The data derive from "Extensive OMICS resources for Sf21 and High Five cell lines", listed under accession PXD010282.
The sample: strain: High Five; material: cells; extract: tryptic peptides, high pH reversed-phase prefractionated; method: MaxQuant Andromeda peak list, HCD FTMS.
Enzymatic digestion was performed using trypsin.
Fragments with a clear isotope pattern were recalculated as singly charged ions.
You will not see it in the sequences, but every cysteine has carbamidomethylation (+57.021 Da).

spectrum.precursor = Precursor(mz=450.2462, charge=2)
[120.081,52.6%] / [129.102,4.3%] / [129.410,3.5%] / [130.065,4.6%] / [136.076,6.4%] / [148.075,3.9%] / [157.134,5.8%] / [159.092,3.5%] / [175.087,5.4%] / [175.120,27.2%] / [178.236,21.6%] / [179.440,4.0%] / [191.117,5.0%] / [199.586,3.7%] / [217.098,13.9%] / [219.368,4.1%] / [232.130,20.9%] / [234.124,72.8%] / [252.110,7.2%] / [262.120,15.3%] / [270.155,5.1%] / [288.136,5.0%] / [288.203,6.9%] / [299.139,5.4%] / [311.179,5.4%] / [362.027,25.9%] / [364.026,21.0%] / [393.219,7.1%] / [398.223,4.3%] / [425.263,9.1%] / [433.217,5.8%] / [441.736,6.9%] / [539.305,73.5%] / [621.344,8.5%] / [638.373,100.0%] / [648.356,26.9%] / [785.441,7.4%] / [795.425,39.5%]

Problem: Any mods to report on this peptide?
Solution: No, none to report.

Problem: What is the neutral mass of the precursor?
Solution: Evaluating 2 × (m/z − 1.00728) gives 898.478 Da.

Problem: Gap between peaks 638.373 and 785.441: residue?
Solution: The difference is 147.068, which corresponds to phenylalanine (F), residue mass 147.068.

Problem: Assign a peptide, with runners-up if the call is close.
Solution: NFVNHIR
Confidence: 99%

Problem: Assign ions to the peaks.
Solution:
- 120.081: immonium F
- 175.120: y1
- 234.124: a2
- 252.110: internal-NH
- 262.120: b2
- 270.155: y4^2
- 288.203: y2
- 311.179: y5-NH3^2
- 393.219: y6^2
- 425.263: y3
- 441.736: precursor-NH3^2
- 539.305: y4
- 621.344: y5-NH3
- 638.373: y5
- 785.441: y6

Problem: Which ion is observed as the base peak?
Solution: The signal at m/z 638.373 corresponds to y5, namely the last 5 residues (VNHIR), charge 1+.

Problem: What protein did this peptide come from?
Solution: Uncharacterized protein LOC113492017 isoform X1 (LOC113492017, A0A7E5V9X3, Trichoplusia ni), residues 172 to 178.